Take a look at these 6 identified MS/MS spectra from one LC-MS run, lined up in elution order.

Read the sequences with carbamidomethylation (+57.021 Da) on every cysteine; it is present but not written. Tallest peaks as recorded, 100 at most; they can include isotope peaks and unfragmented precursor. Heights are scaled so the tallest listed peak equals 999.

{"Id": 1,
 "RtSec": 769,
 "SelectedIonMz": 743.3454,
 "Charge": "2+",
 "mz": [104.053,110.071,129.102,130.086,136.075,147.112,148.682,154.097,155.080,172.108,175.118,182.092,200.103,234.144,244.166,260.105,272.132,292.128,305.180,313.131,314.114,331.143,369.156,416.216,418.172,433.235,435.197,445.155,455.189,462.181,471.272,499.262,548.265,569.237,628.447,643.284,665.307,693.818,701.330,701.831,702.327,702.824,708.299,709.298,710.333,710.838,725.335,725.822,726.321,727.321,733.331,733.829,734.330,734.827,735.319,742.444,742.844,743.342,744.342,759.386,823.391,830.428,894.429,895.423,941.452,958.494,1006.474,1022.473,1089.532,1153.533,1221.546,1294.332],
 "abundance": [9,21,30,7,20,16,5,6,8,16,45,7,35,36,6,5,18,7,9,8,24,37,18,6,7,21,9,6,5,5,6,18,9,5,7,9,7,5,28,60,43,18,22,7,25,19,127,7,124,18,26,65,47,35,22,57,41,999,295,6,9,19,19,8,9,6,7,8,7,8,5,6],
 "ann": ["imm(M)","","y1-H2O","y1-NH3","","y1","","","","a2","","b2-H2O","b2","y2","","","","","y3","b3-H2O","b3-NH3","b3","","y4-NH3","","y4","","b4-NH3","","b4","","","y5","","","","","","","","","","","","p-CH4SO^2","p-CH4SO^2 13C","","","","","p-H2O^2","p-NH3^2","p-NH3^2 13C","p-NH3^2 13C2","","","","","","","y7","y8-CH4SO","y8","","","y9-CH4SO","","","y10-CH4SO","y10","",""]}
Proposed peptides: {"QAMMQAM(ox)KDQASK via the M+2 peak": "99%"}
Calculated monoisotopic mass: 1482.6629 Da

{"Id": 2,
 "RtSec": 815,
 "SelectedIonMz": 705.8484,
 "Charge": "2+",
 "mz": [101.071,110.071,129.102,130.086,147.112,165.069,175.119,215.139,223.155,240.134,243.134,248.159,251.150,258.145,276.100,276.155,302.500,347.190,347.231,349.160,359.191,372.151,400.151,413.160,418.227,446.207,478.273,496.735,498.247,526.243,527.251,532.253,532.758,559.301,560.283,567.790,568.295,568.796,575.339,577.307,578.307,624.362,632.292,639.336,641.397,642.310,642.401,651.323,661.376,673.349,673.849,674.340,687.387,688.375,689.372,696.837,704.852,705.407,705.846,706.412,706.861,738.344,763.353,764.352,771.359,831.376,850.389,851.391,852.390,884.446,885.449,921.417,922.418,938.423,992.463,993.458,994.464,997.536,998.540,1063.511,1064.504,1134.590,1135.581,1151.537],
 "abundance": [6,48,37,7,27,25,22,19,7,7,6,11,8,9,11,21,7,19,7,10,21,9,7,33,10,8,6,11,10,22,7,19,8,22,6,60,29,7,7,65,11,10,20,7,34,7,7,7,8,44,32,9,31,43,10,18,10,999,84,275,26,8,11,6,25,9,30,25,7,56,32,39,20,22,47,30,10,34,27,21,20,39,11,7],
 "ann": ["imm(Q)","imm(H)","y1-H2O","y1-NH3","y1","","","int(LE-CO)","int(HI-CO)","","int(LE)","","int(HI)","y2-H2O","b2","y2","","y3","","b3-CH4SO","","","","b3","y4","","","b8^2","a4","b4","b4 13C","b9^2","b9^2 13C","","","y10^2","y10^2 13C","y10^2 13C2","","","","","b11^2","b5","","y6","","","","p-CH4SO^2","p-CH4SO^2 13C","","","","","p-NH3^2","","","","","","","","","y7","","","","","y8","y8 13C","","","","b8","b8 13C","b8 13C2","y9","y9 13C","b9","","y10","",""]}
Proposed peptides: {"M(ox)QHILESHAAEK via the M+1 peak": "99%"}
Calculated monoisotopic mass: 1408.6769 Da

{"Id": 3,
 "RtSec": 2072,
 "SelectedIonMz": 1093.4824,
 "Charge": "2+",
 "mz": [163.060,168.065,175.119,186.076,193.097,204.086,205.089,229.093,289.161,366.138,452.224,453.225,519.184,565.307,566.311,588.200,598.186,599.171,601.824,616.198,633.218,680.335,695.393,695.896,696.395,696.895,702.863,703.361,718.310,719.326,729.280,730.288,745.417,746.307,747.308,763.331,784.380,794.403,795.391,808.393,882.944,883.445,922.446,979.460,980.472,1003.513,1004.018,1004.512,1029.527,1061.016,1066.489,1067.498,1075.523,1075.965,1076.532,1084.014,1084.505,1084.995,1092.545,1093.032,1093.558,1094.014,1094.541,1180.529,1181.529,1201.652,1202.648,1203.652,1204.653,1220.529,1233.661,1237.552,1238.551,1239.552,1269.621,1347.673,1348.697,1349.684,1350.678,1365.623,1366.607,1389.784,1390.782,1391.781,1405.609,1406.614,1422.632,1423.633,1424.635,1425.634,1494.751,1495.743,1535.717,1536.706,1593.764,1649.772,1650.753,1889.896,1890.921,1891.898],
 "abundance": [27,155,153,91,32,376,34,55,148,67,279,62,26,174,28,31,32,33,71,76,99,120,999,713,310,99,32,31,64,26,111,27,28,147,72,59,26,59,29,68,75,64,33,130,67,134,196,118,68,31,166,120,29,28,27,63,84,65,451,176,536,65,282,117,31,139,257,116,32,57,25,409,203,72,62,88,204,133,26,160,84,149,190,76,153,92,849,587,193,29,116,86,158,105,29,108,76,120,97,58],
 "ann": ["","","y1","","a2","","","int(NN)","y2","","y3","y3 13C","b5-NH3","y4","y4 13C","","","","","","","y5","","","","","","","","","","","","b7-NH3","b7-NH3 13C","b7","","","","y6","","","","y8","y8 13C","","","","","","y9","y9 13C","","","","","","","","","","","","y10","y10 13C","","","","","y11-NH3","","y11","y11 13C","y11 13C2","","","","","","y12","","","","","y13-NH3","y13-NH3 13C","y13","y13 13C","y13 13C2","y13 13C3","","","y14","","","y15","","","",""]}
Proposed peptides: {"GYSNNNIGQGNSGNQDIYNR via the M+1 peak": "98%"}
Calculated monoisotopic mass: 2183.9580 Da

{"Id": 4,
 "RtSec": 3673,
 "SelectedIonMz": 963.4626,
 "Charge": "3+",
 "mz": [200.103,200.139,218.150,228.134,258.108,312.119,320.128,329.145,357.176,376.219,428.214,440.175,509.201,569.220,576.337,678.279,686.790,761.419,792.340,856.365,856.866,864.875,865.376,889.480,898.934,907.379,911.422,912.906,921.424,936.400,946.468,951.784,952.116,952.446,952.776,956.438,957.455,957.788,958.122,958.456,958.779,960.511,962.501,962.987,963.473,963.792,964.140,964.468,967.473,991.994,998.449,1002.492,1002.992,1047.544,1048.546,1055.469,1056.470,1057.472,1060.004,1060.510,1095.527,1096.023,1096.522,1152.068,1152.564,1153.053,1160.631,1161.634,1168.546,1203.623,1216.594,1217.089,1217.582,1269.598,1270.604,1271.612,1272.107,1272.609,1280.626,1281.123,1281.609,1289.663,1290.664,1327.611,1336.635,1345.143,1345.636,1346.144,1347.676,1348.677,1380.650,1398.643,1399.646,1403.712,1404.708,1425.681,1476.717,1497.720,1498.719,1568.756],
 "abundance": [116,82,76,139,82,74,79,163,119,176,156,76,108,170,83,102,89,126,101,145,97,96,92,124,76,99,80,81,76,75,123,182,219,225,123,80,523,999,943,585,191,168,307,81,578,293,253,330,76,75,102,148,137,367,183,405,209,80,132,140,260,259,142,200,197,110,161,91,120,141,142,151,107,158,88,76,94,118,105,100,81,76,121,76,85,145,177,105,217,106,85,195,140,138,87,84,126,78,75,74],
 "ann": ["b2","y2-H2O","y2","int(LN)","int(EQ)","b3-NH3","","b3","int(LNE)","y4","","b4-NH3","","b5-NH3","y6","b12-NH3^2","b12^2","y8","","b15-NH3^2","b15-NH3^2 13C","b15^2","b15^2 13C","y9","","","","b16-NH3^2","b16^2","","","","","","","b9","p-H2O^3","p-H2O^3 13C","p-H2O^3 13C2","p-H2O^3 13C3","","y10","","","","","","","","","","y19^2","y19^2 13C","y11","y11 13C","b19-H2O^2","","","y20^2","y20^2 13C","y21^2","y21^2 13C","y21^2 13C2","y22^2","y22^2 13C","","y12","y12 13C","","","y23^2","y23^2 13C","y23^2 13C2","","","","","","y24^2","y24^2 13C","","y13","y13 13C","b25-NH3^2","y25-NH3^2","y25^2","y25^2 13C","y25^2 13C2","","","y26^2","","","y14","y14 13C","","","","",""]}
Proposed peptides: {"QAEQELADAHEQLNELSAQNASISAAK + a sodium ion in place of a proton (+21.982 Da) (site open)": "90%"}

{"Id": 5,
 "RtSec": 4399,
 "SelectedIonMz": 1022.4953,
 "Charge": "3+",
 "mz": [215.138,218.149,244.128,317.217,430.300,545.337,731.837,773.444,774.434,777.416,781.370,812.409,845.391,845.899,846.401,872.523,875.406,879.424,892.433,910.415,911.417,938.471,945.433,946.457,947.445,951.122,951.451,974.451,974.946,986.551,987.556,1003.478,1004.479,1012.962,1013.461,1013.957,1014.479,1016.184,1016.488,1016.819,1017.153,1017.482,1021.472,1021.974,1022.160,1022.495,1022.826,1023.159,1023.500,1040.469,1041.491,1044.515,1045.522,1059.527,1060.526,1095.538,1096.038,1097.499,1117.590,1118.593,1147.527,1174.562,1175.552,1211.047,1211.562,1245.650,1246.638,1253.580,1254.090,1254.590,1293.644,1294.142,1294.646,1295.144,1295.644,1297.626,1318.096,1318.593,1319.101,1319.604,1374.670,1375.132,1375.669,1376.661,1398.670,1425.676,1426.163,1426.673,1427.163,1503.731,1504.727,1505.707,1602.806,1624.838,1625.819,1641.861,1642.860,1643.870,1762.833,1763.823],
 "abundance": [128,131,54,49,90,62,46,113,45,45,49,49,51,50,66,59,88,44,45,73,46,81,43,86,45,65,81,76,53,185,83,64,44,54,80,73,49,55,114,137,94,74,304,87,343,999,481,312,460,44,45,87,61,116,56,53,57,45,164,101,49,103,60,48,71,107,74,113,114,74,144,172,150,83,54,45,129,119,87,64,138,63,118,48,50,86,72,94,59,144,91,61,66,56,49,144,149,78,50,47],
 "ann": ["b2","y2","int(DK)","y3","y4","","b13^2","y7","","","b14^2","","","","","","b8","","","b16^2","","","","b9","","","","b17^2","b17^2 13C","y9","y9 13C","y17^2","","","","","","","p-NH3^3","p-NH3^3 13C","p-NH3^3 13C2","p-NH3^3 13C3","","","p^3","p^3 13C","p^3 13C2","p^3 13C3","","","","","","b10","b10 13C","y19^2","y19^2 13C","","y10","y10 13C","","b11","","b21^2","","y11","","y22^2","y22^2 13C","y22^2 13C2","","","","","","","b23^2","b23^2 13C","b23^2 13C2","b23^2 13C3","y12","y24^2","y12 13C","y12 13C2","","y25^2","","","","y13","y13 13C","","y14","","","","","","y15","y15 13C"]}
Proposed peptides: {"TITDKSNDAIDKCVEEQMNVEVDLVAK via the M+1 peak": "99%"}
Calculated monoisotopic mass: 3063.4740 Da

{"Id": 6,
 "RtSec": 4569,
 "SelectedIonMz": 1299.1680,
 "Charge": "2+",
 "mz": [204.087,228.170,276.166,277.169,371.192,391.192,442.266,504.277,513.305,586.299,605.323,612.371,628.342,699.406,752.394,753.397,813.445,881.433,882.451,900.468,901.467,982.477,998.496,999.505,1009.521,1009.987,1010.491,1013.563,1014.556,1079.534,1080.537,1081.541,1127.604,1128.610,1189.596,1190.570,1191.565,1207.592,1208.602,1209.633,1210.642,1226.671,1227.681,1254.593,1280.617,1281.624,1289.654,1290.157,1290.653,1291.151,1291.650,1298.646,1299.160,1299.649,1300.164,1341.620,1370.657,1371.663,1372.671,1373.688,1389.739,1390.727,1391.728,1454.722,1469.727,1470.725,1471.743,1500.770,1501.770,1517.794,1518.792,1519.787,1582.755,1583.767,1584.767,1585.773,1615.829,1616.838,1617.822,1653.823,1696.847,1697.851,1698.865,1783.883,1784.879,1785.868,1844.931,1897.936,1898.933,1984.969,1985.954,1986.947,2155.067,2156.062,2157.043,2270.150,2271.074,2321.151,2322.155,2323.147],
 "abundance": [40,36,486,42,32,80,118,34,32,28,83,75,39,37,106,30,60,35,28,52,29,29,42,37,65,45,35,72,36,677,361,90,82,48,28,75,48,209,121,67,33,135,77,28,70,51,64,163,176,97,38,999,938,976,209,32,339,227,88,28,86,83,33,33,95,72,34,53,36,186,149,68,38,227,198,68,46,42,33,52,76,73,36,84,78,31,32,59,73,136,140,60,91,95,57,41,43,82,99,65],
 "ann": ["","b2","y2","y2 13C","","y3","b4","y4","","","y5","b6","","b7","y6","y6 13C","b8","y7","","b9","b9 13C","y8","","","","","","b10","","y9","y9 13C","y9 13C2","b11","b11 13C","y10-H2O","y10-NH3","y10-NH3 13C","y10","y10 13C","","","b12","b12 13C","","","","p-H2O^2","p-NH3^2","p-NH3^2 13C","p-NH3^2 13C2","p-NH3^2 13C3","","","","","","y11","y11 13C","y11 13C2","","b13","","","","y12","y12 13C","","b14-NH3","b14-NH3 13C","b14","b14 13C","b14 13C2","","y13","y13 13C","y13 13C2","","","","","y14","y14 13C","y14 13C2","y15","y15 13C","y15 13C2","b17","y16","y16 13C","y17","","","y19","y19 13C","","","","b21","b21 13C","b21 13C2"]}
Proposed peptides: {"VKVDGLSNSLNVYQPTEFTIDTR via the M+1 peak": "99%"}
Calculated monoisotopic mass: 2595.3180 Da

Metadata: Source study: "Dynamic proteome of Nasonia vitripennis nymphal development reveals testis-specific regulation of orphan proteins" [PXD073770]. The origin of the sample is Nasonia vitripennis. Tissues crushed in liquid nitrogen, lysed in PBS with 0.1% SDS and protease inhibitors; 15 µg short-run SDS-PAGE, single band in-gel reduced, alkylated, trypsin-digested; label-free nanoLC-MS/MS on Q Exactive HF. Enzyme used for proteolysis: trypsin. Instrument: Q Exactive HF.